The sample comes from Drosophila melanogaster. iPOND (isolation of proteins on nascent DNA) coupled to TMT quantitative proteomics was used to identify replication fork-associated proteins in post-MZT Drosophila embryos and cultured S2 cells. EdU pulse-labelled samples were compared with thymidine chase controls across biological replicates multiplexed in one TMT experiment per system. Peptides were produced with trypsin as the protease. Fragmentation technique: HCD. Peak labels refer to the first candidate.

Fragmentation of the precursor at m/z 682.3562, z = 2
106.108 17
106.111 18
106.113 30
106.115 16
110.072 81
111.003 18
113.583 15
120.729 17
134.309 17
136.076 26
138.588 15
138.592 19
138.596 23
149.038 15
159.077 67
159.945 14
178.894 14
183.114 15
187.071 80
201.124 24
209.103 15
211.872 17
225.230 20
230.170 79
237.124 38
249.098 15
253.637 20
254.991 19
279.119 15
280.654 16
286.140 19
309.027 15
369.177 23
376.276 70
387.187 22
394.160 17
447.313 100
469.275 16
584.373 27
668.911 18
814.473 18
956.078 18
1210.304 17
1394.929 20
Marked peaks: y1 (376.276) | y2 (447.313) | y3 (584.373) | b2 (187.071) | b3 (286.140) | b4 (387.187) | b4-H2O (369.177) | a2 (159.077) | internal-VT-H2O (183.114) | internal-VT (201.124) | internal-HA (209.103) | internal-YTE (394.160) | imm H (110.072) | imm Y (136.076) | intact tag (230.170)
Peptide call: DAVTYTEHAK[+229.1629] [almost certain]
Formula: C57[13C]4H95N14[15N]O20
Theoretical neutral mass: 1362.6982 Da
Precursor error: -0.3 ppm
Explained intensity: 56%
Taxon: Drosophila melanogaster